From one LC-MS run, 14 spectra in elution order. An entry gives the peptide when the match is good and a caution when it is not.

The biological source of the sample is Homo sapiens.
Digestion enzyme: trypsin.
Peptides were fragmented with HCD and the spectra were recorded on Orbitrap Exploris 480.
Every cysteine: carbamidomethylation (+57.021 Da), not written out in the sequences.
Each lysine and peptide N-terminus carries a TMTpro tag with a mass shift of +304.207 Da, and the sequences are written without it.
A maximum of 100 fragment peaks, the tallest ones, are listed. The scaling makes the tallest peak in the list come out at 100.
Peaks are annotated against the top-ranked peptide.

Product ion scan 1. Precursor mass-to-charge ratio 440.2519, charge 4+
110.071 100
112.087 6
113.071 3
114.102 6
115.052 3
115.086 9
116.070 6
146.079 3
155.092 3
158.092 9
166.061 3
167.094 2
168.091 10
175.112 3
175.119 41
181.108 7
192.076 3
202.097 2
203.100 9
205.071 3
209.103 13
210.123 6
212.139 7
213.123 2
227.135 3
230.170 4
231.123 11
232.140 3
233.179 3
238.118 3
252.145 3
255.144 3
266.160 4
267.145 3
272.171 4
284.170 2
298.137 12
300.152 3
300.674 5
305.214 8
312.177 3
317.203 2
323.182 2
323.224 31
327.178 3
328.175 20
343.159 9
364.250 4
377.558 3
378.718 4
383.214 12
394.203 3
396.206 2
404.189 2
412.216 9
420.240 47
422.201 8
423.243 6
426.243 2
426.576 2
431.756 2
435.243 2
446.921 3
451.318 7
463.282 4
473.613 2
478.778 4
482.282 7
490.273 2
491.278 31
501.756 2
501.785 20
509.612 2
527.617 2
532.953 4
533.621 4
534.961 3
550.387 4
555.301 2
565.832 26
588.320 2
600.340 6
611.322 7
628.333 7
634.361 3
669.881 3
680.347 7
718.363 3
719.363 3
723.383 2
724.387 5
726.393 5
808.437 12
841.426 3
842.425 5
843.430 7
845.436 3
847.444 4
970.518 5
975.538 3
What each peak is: 175.119 [y1], 312.177 [y2], 383.214 [y3], 482.282 [y4], 611.322 [y5], 565.832 [y7^2+], 377.558 [y7^3+], 634.361 [y8^2+], 423.243 [y8^3+], 669.881 [y9^2+], 446.921 [y9^3+], 420.240 [b1], 491.278 [b2], 628.333 [b3], 426.243 [b6^3+], 158.092 [y1-17], 680.347 [y6-18], 463.282 [a2], 600.340 [a3], 181.108 [internal AH-28], 209.103 [internal AH], 300.152 [internal EVA], 110.071 [imm H], 112.087 [imm R-17], 305.214 [intact tag], 426.576 [b6^3+ 13C]
Putative peptide: DAHKSEVAHR
Chance of being right: 99%
Chemical formula: C63[13C]14H126N20[15N]4O22
Explained intensity: 50%
Organism: Homo sapiens
Neutral mass: 1756.978 Da

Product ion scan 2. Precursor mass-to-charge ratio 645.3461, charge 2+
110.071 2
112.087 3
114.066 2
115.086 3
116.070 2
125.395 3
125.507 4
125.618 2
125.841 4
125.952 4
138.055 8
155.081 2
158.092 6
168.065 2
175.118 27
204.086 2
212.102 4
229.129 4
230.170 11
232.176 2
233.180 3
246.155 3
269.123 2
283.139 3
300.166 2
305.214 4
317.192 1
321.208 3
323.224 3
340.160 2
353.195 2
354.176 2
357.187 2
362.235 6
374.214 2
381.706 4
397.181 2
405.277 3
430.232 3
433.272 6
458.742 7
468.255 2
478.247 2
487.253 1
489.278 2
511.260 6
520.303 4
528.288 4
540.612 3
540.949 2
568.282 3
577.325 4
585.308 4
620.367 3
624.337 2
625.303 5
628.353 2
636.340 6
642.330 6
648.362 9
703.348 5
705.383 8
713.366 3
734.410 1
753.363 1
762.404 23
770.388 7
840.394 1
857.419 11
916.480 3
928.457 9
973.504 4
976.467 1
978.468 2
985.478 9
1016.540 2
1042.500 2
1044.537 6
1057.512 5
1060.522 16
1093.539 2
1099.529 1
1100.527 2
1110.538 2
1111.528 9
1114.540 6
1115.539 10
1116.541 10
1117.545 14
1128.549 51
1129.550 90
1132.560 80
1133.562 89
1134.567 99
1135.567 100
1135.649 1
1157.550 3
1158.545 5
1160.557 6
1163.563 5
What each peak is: 175.118 [y1], 246.155 [y2], 317.192 [y3], 374.214 [y4], 528.288 [y6], 585.308 [y7], 642.330 [y8], 713.366 [y9], 357.187 [y9^2+], 770.388 [y10], 857.419 [y11], 928.457 [y12], 362.235 [b1], 433.272 [b2], 520.303 [b3], 577.325 [b4], 648.362 [b5], 705.383 [b6], 762.404 [b7], 916.480 [b9], 973.504 [b10], 1044.537 [b11], 158.092 [y1-17], 229.129 [y2-17], 300.166 [y3-17], 511.260 [y6-17], 568.282 [y7-17], 625.303 [y8-17], 753.363 [y10-17], 840.394 [y11-17], 405.277 [a2], 620.367 [a5], 734.410 [a7], 1016.540 [a11], 636.340 [precursor-18^2+], 212.102 [internal GGP], 269.123 [internal GGPG], 283.139 [internal AGGP], 354.176 [internal PGGAA], 112.087 [imm R-17], 305.214 [intact tag]
Putative peptide: GASGAGGPGGAAR
Chance of being right: 99%
Chemical formula: C46[13C]7H89N17[15N]2O18
Explained intensity: 23%
Organism: Homo sapiens
Neutral mass: 1288.678 Da

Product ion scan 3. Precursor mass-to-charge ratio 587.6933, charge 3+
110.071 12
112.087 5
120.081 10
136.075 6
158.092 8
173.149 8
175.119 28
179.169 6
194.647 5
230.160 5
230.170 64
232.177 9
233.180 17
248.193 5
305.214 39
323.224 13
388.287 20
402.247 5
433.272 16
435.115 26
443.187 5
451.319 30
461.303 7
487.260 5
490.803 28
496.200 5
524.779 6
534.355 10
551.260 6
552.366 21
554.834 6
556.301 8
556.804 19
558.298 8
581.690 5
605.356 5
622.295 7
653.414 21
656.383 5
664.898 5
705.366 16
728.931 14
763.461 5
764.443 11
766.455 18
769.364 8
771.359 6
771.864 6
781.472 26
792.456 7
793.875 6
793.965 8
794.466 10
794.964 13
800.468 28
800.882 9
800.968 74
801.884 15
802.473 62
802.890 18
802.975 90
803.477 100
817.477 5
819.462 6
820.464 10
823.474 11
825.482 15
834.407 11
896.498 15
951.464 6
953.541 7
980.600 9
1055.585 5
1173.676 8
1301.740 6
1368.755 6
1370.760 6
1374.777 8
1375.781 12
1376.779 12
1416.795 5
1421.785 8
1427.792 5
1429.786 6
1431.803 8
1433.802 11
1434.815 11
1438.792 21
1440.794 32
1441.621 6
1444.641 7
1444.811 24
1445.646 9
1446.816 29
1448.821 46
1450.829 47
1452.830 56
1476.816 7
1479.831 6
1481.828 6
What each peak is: 451.319 [y1], 552.366 [y2], 653.414 [y3], 781.472 [y4], 896.498 [y5], 664.898 [y6^2+], 433.272 [b1], 980.600 [b3], 490.803 [b3^2+], 554.834 [b4^2+], 605.356 [b5^2+], 534.355 [y2-18], 763.461 [y4-18], 764.443 [y4-17], 581.690 [precursor-18^3+], 305.214 [intact tag]
Putative peptide: QKDQTTK
Chance of being right: 90%
Chemical formula: C58[13C]21H136N14[15N]6O23
Explained intensity: 16%
Organism: Homo sapiens
Neutral mass: 1760.058 Da

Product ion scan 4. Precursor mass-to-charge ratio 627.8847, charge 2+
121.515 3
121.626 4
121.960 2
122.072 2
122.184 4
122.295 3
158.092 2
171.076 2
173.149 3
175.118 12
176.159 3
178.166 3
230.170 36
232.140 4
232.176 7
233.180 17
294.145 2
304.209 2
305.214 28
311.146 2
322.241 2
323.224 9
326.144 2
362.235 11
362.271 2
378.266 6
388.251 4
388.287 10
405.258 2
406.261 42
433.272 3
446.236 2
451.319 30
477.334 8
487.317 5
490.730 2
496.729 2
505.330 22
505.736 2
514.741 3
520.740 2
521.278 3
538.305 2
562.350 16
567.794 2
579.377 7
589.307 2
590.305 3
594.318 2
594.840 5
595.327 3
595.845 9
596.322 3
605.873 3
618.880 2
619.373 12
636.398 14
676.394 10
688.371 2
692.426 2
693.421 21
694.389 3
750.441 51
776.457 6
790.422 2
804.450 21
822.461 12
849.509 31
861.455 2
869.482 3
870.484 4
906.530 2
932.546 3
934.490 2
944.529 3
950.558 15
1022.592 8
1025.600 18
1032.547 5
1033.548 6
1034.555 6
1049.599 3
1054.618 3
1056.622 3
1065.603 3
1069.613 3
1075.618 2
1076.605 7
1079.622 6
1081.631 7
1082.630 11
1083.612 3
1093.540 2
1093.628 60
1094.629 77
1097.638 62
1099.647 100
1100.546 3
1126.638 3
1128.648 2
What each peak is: 451.319 [y1], 579.377 [y2], 636.398 [y3], 693.421 [y4], 750.441 [y5], 849.509 [y6], 406.261 [b1], 505.330 [b2], 562.350 [b3], 619.373 [b4], 676.394 [b5], 804.450 [b6], 487.317 [b2-18], 378.266 [a1], 477.334 [a2], 776.457 [a6], 618.880 [precursor-18^2+], 305.214 [intact tag]
Putative peptide: TVGGGQK
Chance of being right: 99%
Chemical formula: C42[13C]14H97N11[15N]4O16
Explained intensity: 33%
Organism: Homo sapiens
Neutral mass: 1253.755 Da

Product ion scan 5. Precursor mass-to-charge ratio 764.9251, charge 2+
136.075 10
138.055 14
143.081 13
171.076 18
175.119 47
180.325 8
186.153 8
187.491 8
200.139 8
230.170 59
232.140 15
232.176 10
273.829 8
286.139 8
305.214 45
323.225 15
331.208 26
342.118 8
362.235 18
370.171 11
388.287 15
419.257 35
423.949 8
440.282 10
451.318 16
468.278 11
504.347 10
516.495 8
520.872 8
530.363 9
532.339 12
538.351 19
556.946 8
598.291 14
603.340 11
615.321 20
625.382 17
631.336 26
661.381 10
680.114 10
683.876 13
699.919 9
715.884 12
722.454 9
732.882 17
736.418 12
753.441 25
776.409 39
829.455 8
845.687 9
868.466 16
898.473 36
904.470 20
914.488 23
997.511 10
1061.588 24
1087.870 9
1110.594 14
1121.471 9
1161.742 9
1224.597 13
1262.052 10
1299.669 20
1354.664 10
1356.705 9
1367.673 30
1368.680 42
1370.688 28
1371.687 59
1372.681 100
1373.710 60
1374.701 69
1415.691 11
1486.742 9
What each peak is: 451.318 [y1], 538.351 [y2], 625.382 [y3], 753.441 [y4], 868.466 [y5], 997.511 [y6], 1110.594 [y7], 419.257 [b1], 532.339 [b2], 661.381 [b3], 776.409 [b4], 904.470 [b5], 736.418 [y4-17], 504.347 [a2], 305.214 [intact tag]
Putative peptide: NLEDQSSK
Chance of being right: 99%
Chemical formula: C52[13C]14H111N13[15N]4O23
Explained intensity: 21%
Organism: Homo sapiens
Neutral mass: 1527.836 Da

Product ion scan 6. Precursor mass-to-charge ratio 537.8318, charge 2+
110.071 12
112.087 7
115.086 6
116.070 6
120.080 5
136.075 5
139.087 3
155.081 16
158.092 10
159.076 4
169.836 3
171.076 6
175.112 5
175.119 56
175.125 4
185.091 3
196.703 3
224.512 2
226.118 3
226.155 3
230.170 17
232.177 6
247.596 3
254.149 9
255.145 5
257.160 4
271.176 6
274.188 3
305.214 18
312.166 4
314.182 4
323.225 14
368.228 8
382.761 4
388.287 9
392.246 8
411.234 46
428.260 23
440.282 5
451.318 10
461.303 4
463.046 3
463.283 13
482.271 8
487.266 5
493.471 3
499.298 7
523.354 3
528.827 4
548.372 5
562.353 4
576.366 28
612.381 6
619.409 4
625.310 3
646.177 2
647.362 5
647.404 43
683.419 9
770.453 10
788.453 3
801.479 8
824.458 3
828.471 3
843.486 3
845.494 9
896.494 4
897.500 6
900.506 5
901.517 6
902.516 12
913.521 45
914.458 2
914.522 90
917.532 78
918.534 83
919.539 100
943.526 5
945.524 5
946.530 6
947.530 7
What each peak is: 175.119 [y1], 274.188 [y2], 428.260 [y4], 499.298 [y5], 612.381 [y6], 683.419 [y7], 392.246 [b1], 463.283 [b2], 576.366 [b3], 647.404 [b4], 801.479 [b6], 158.092 [y1-17], 257.160 [y2-17], 314.182 [y3-17], 411.234 [y4-17], 482.271 [y5-17], 548.372 [a3], 619.409 [a4], 528.827 [precursor-18^2+], 226.118 [internal APG], 254.149 [internal PGV], 112.087 [imm R-17], 305.214 [intact tag]
Putative peptide: SALAPGVR
Chance of being right: 99%
Chemical formula: C41[13C]7H84N12[15N]2O13
Explained intensity: 32%
Organism: Homo sapiens
Neutral mass: 1073.649 Da

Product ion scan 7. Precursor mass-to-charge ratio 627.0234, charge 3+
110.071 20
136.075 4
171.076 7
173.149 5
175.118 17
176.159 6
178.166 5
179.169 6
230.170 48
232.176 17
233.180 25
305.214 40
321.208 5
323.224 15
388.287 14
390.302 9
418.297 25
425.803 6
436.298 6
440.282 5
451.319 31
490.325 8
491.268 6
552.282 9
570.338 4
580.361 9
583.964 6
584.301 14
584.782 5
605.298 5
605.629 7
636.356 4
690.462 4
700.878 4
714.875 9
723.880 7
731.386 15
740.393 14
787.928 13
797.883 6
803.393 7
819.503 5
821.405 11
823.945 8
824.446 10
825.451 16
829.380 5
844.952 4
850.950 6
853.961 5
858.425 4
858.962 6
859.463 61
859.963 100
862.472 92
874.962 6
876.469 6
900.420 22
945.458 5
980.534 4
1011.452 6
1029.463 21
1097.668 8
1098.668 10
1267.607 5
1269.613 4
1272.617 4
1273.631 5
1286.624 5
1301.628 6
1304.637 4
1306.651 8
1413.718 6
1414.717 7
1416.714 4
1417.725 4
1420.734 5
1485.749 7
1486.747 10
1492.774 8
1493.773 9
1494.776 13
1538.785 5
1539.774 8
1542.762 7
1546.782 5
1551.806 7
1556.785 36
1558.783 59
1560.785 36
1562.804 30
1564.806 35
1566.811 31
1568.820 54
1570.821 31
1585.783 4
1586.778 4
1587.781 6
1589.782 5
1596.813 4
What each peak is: 451.319 [y1], 580.361 [y2], 740.393 [y3], 900.420 [y4], 1029.463 [y5], 731.386 [y6^2+], 418.297 [b1], 425.803 [b2^2+], 490.325 [b3^2+], 570.338 [b4^2+], 714.875 [b6^2+], 1011.452 [y5-18], 390.302 [a1], 305.214 [intact tag]
Putative peptide: LKECCEK
Chance of being right: 75%
Next best: IKECCEK - 15%
Neutral mass: 1878.048 Da

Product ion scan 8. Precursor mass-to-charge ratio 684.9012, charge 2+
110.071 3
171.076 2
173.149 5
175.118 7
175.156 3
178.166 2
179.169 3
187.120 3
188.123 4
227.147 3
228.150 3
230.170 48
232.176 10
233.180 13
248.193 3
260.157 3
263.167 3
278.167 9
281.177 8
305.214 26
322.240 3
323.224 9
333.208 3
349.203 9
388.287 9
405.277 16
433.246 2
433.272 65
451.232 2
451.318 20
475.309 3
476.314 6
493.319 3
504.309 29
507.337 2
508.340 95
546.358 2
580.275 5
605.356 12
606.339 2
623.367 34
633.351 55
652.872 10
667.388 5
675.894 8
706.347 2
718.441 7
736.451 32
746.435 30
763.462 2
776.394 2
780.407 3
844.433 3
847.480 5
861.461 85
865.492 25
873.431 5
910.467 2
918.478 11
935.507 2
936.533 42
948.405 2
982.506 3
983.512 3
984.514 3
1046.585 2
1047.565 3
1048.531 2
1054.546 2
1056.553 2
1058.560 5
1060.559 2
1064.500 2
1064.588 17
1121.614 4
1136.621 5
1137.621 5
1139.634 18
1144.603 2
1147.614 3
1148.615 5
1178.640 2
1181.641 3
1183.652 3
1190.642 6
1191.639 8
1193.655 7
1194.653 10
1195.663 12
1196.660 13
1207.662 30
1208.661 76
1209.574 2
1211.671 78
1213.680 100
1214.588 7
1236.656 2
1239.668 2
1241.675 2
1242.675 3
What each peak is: 451.318 [y1], 508.340 [y2], 623.367 [y3], 736.451 [y4], 865.492 [y5], 433.246 [y5^2+], 936.533 [y6], 433.272 [b1], 504.309 [b2], 633.351 [b3], 746.435 [b4], 861.461 [b5], 918.478 [b6], 606.339 [y3-17], 718.441 [y4-18], 847.480 [y5-18], 844.433 [b5-17], 405.277 [a1], 476.314 [a2], 605.356 [a3], 675.894 [precursor-18^2+], 305.214 [intact tag]
Putative peptide: QAELDGK
Chance of being right: 99%
Chemical formula: C47[13C]14H103N11[15N]4O19
Explained intensity: 47%
Organism: Homo sapiens
Neutral mass: 1367.788 Da

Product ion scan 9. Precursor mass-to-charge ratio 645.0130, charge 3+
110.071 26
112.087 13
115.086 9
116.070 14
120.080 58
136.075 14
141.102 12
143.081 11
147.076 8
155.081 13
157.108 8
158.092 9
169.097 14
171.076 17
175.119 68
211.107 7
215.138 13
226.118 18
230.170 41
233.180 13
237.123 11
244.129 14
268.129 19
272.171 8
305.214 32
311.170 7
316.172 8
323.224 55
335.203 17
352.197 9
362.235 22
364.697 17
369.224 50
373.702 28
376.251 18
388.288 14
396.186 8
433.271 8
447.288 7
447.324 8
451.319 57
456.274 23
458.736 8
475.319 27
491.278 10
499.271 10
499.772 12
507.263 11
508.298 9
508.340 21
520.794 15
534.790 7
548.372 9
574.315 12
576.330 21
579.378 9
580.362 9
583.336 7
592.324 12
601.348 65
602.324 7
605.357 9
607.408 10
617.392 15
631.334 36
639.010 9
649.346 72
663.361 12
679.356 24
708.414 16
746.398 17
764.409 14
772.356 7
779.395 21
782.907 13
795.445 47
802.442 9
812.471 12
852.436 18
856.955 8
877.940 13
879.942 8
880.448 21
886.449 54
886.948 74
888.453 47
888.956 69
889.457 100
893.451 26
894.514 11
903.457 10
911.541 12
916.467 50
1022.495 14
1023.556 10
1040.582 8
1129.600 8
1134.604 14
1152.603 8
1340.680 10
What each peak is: 175.119 [y1], 272.171 [y2], 369.224 [y3], 812.471 [y7], 911.541 [y8], 456.274 [y8^2+], 1040.582 [y9], 520.794 [y9^2+], 679.356 [y12^2+], 779.395 [y14^2+], 376.251 [b1], 447.288 [b2], 576.330 [b3], 663.361 [b4], 764.409 [b5], 893.451 [b6], 1022.495 [b7], 782.907 [b12^2+], 157.108 [y1-18], 158.092 [y1-17], 352.197 [y3-17], 508.298 [y4-17], 708.414 [y6-17], 795.445 [y7-17], 894.514 [y8-17], 1023.556 [y9-17], 1152.603 [y10-17], 1340.680 [y12-17], 746.398 [b5-18], 639.010 [precursor-18^3+], 112.087 [imm R-17], 305.214 [intact tag]
Putative peptide: AAESTEEVSSLRPPR
Chance of being right: 99%
Chemical formula: C75[13C]7H138N22[15N]2O29
Explained intensity: 28%
Organism: Homo sapiens
Neutral mass: 1932.017 Da

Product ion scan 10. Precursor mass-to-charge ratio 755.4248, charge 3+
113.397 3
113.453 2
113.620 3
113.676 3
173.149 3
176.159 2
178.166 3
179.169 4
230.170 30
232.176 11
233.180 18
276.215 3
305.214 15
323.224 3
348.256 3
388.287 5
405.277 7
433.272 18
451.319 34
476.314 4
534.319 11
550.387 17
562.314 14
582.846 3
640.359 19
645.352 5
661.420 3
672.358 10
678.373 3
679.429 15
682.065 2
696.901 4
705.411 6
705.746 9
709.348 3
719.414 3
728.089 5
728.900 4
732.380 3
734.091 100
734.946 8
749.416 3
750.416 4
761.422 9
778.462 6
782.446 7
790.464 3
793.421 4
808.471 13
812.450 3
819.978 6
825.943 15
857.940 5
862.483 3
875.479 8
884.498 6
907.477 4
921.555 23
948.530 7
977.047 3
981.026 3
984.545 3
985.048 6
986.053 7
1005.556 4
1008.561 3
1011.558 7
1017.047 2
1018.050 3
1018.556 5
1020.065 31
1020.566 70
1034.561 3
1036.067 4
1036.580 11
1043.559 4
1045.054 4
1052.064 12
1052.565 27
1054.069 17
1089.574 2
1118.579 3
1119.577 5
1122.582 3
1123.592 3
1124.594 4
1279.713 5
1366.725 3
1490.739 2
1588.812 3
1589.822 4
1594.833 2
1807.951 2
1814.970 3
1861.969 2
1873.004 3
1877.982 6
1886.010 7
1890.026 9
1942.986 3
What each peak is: 451.319 [y1], 550.387 [y2], 679.429 [y3], 808.471 [y4], 921.555 [y5], 1036.580 [y6], 734.946 [y7^2+], 778.462 [y8^2+], 433.272 [b1], 562.314 [b2], 709.348 [b3], 672.358 [b6^2+], 728.900 [b7^2+], 793.421 [b8^2+], 857.940 [b9^2+], 907.477 [b10^2+], 661.420 [y3-18], 790.464 [y4-18], 1814.970 [y10-17], 645.352 [b3-64], 732.380 [b4-64], 1279.713 [b6-64], 405.277 [a1], 534.319 [a2], 734.091 [precursor-64^3+], 749.416 [precursor-18^3+], 305.214 [intact tag]
Putative peptide: QEM(ox)SKDLEEVK
Chance of being right: 99%
Chemical formula: C79[13C]21H169N17[15N]6O32S
Explained intensity: 41%
Organism: Homo sapiens
Neutral mass: 2263.253 Da

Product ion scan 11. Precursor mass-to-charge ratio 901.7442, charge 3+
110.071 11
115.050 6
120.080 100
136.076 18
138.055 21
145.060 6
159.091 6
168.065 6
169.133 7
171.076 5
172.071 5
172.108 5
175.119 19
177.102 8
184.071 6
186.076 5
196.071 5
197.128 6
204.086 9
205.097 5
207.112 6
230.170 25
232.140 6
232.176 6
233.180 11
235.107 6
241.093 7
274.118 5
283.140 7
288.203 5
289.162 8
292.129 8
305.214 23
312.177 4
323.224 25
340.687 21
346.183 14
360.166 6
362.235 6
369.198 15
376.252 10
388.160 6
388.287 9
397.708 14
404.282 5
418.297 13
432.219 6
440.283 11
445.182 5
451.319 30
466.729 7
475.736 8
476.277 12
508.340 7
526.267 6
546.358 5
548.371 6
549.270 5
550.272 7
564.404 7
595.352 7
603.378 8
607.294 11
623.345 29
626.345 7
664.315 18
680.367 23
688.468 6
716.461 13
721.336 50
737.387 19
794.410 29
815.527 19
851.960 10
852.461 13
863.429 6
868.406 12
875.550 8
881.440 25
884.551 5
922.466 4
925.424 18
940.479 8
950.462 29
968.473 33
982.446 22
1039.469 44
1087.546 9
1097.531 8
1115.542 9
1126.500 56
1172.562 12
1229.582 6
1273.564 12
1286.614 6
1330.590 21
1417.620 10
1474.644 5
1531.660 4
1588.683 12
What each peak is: 175.119 [y1], 232.140 [y2], 289.162 [y3], 346.183 [y4], 550.272 [y6], 607.294 [y7], 664.315 [y8], 721.336 [y9], 868.406 [y10], 925.424 [y11], 982.446 [y12], 1039.469 [y13], 1126.500 [y14], 1273.564 [y15], 1330.590 [y16], 1417.620 [y17], 1474.644 [y18], 1531.660 [y19], 1588.683 [y20], 362.235 [b1], 476.277 [b3], 623.345 [b4], 680.367 [b5], 737.387 [b6], 794.410 [b7], 881.440 [b8], 968.473 [b9], 1115.542 [b10], 1172.562 [b11], 1229.582 [b12], 1286.614 [b13], 863.429 [b8-18], 950.462 [b9-18], 1097.531 [b10-18], 595.352 [a4], 940.479 [a9], 1087.546 [a10], 115.050 [internal GG], 145.060 [internal GS], 172.071 [internal GGG], 177.102 [internal GF-28], 205.097 [internal GF], 207.112 [internal SF-28], 235.107 [internal SF], 274.118 [internal SFG-18], 292.129 [internal SFG], 120.080 [imm F], 305.214 [intact tag]
Putative peptide: GGGFGGGSSFGGGSGFSGGGFGGGGFGGGR
Chance of being right: 99%
Chemical formula: C111[13C]7H164N34[15N]2O38
Explained intensity: 62%
Organism: Homo sapiens
Neutral mass: 2702.211 Da

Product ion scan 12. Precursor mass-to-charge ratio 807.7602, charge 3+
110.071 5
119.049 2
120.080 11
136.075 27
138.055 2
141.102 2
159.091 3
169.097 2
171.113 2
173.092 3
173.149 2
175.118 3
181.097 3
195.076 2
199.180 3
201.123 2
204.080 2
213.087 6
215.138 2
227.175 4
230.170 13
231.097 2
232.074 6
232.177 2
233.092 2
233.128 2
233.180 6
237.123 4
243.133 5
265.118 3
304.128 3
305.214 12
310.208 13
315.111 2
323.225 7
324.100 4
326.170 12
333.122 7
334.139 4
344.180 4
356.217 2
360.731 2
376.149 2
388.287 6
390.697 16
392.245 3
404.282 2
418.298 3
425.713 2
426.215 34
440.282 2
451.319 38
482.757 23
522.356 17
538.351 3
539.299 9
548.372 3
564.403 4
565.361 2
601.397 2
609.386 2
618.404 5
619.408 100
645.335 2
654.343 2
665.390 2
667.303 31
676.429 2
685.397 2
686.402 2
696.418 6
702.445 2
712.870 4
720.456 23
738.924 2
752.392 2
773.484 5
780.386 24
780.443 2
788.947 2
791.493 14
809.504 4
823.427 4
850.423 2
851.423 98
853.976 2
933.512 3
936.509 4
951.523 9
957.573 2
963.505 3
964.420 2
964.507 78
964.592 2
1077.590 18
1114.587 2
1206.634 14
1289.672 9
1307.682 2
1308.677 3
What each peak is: 451.319 [y1], 522.356 [y2], 619.408 [y3], 310.208 [y3^2+], 720.456 [y4], 360.731 [y4^2+], 791.493 [y5], 951.523 [y6], 1114.587 [y7], 392.245 [b1], 667.303 [b3], 780.386 [b4], 851.423 [b5], 964.507 [b6], 1077.590 [b7], 1206.634 [b8], 1307.682 [b9], 601.397 [y3-18], 702.445 [y4-18], 773.484 [y5-18], 933.512 [y6-18], 1289.672 [b9-18], 752.392 [a4], 823.427 [a5], 936.509 [a6], 141.102 [internal PA-28], 169.097 [internal PA], 173.092 [internal AT], 199.180 [internal LL-28], 204.080 [internal CA-28], 213.087 [internal ET-18], 215.138 [internal LE-28], 227.175 [internal LL], 231.097 [internal ET], 232.074 [internal CA], 237.123 [internal TY-28], 243.133 [internal LE], 265.118 [internal TY], 315.111 [internal CAT-18], 324.100 [internal YC], 326.170 [internal LET-18], 333.122 [internal CAT], 344.180 [internal LET], 356.217 [internal LLE], 136.075 [imm Y], 305.214 [intact tag]
Putative peptide: SCDLALLETYCATPAK
Chance of being right: 99%
Chemical formula: C93[13C]14H175N21[15N]4O33S2
Explained intensity: 72%
Organism: Homo sapiens
Neutral mass: 2420.259 Da

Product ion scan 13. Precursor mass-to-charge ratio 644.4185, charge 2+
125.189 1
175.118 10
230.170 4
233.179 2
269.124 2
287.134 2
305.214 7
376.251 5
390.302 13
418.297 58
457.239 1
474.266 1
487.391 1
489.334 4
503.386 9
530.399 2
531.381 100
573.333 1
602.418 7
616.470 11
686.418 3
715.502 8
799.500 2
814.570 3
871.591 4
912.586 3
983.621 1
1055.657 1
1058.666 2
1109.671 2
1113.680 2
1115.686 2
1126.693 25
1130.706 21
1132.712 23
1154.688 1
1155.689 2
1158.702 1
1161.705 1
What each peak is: 175.118 [y1], 474.266 [y4], 573.333 [y5], 686.418 [y6], 799.500 [y7], 912.586 [y8], 376.251 [b1], 489.334 [b2], 602.418 [b3], 715.502 [b4], 814.570 [b5], 871.591 [b6], 287.134 [y2-17], 457.239 [y4-17], 305.214 [intact tag]
Putative peptide: ALILVGLER
Chance of being right: 99%
Chemical formula: C53[13C]7H107N13[15N]2O15
Explained intensity: 18%
Organism: Homo sapiens
Neutral mass: 1286.822 Da

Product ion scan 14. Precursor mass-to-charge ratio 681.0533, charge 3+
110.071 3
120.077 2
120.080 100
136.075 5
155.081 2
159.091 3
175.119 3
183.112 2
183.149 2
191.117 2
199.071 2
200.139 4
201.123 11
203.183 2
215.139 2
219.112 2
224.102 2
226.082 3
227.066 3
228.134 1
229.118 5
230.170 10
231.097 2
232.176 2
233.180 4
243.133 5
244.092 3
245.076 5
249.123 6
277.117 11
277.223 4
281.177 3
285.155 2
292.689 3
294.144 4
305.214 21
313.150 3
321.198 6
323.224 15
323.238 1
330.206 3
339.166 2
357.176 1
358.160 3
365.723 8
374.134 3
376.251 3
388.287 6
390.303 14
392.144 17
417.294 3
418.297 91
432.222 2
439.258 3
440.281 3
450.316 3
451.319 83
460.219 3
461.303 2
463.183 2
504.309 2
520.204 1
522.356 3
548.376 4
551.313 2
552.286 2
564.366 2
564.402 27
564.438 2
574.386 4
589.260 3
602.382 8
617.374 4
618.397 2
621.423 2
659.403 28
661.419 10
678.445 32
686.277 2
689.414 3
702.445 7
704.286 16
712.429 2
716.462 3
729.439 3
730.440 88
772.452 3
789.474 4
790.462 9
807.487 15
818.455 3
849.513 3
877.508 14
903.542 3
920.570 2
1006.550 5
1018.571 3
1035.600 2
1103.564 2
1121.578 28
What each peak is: 451.319 [y1], 564.402 [y2], 678.445 [y3], 807.487 [y4], 920.570 [y5], 1035.600 [y6], 418.297 [b1], 602.382 [b3], 659.403 [b4], 730.440 [b5], 877.508 [b6], 1006.550 [b7], 1121.578 [b8], 661.419 [y3-17], 789.474 [y4-18], 790.462 [y4-17], 903.542 [y5-17], 1018.571 [y6-17], 712.429 [b5-18], 1103.564 [b8-18], 390.303 [a1], 574.386 [a3], 702.445 [a5], 849.513 [a6], 191.117 [internal AF-28], 200.139 [internal NL-28], 201.123 [internal DL-28], 215.139 [internal LE-28], 219.112 [internal AF], 226.082 [internal EN-18], 227.066 [internal ED-18], 228.134 [internal NL], 229.118 [internal DL], 243.133 [internal LE], 244.092 [internal EN], 245.076 [internal ED], 249.123 [internal FE-28], 277.117 [internal FE], 313.150 [internal PSGA], 339.166 [internal LEN-18], 357.176 [internal LEN], 358.160 [internal EDL], 374.134 [internal FED-18], 392.144 [internal FED], 460.219 [internal PSGAF], 463.183 [internal AFED], 589.260 [internal PSGAFE], 120.080 [imm F], 305.214 [intact tag]
Putative peptide: IPSGAFEDLENLK
Chance of being right: 99%
Chemical formula: C80[13C]14H151N17[15N]4O28
Explained intensity: 80%
Organism: Homo sapiens
Neutral mass: 2040.138 Da